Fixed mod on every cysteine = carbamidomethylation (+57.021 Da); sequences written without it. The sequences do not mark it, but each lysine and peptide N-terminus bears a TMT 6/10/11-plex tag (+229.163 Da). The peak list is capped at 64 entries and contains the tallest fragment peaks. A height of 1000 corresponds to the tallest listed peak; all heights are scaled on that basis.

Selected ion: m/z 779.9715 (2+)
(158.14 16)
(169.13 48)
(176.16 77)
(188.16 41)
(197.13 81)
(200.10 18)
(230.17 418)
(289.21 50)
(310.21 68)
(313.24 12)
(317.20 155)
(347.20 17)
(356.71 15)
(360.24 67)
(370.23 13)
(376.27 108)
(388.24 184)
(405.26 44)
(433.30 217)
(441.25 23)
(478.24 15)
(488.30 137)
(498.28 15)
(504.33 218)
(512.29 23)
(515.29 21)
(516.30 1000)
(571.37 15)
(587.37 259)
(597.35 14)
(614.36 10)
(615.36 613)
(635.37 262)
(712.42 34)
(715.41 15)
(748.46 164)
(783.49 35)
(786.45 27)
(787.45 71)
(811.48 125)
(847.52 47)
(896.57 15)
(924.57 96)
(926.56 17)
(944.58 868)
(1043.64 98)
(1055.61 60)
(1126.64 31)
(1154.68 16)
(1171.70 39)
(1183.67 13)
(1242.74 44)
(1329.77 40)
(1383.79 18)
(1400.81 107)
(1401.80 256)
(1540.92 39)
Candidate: SAQVPVIMAGK - very high, 99%
Calculated mass: 1557.9318 Da
Error: -2.2 ppm
Intensity explained: 87%
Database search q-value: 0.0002
Species: Nematostella vectensis
Order taken from the database: none
Fragment assignments: b3 at 516.30, y7 at 944.58, b4 at 615.36, intact tag at 230.17, y4 at 635.37, a4 at 587.37, y3 at 504.33, y2 at 433.30, b2 at 388.24, y5 at 748.46, b1 at 317.20, a3 at 488.30, b6 at 811.48, y1 at 376.27, y8 at 1043.64, b7 at 924.57, internal VP at 197.13, internal PVI at 310.21, a2 at 360.24, b8 at 1055.61, a1 at 289.21, internal VP-CO at 169.13, y6 at 847.52, y10 at 1242.74, y9 at 1171.70, a6 at 783.49, b5 at 712.42, b9 at 1126.64, internal PVIMA at 512.29, internal PVIM at 441.25, internal AQ at 200.10, y9-NH3 at 1154.68, b3-H2O at 498.28, a7 at 896.57, b4-H2O at 597.35, b2-H2O at 370.23, b10 at 1183.67

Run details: The biological source of the sample is Nematostella vectensis. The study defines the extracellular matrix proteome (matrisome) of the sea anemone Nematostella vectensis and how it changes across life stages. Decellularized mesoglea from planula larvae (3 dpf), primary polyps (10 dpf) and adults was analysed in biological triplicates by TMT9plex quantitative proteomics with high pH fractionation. The sample: material: decellularized mesoglea (extracellular matrix). Proteins were proteolysed with trypsin. Data were collected on Q Exactive.